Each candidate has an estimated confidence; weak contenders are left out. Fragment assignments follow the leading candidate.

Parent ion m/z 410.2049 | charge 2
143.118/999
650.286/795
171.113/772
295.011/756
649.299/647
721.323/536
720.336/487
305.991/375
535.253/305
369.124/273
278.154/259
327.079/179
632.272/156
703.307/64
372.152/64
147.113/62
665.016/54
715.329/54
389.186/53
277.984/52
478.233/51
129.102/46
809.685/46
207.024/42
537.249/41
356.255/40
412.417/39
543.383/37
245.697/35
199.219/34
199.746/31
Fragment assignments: y1 at 147.113, y2 at 278.154, y4 at 478.233, y5 at 535.253, y6 at 649.299, y7 at 720.336, b2 at 171.113, y1-18 at 129.102, y3-18 at 389.186, y6-17 at 632.272, y7-17 at 703.307, a2 at 143.118, int. NGAE at 372.152
Peptide call: VANGAEMK
Conf.: 99%
Modifications: none; Monoisotopic mass: 818.3956 Da; Mass error: -0.5 ppm; Matched intensity: 54%; Bonds covered: 6 of 7; Organism: Homo sapiens; Measured neutral mass: 818.395 Da

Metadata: Derived from Homo sapiens. Protease used: trypsin. Fragment ions were generated by HCD.